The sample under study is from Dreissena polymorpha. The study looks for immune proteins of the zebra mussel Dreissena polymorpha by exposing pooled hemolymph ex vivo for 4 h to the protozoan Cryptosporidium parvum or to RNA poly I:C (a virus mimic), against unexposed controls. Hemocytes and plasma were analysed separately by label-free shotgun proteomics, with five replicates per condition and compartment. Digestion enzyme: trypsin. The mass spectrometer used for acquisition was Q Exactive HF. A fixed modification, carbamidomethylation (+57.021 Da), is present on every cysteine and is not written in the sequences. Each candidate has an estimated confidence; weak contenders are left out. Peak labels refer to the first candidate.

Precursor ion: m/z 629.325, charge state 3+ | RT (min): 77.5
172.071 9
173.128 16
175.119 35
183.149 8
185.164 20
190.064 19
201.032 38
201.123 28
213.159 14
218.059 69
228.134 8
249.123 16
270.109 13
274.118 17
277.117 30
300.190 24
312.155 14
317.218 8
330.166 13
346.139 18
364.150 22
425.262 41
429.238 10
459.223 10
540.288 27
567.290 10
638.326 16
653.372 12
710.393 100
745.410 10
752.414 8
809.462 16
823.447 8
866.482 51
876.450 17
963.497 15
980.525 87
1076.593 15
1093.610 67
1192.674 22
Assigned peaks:
175.12	y1
425.26	y3
540.29	y4
653.37	y5
710.39	y6
809.46	y7
866.48	y8
980.53	y9
1093.61	y10
1192.67	y11
218.06	b2
963.50	y9-NH3
752.41	y14-H2O 2+
190.06	a2
172.07	int NG
173.13	int SL-CO
185.16	int LV-CO
201.12	int SL
213.16	int LV
228.13	int IN
249.12	int FE-CO
277.12	int FE
300.19	int SLV
312.16	int ESL-H2O
330.17	int ESL
346.14	int FES-H2O
364.15	int FES
Peptide matches:
#1 GCFESLVINGVGIDLHR - almost certain, 99%
Modified residues: only the fixed ones | Monoisotopic mass: 1884.9516 Da | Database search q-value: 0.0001 | Species: Dreissena polymorpha | Order not shown by the fragments: G1-C2, F3-L6, L15-H16